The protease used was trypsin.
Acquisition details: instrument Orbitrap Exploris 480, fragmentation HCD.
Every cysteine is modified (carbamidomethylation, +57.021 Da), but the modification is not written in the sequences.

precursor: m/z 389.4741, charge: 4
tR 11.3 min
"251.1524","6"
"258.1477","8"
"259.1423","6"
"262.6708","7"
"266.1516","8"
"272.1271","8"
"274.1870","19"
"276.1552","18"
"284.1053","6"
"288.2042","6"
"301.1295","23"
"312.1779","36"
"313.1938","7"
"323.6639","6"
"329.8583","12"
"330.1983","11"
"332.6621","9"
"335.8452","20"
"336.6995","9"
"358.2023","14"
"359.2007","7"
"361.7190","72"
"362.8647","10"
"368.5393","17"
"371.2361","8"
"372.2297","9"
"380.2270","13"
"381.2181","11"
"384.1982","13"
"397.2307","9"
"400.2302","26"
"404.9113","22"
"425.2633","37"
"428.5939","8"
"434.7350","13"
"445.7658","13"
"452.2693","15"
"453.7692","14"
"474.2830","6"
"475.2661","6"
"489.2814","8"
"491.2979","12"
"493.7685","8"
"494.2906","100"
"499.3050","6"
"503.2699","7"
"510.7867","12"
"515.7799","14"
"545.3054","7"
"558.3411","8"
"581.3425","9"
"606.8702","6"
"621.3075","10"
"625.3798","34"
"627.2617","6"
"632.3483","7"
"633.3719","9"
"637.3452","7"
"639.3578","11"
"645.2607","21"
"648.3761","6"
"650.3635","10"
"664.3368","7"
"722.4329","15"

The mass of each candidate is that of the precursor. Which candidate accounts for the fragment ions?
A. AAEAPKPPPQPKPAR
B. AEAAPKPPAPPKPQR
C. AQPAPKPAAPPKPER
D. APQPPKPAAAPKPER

Option B. Counting the matched b and y ions gives 9 for A, 15 for B, 1 for C and 1 for D.

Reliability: near certain, 99%
Ions assigned: 266.1516 (internal PPA); 272.1271 (b3); 313.1938 (y5++); 329.8583 (y9+++); 361.7190 (y6++); 397.2307 (y7++); 400.2302 (y3); 404.9113 (y11+++); 428.5939 (y12+++); 445.7658 (y8++); 452.2693 (y13+++); 491.2979 (internal PKPPA); 494.2906 (y9++); 558.3411 (y10++); 606.8702 (y11++); 625.3798 (y5); 722.4329 (y6)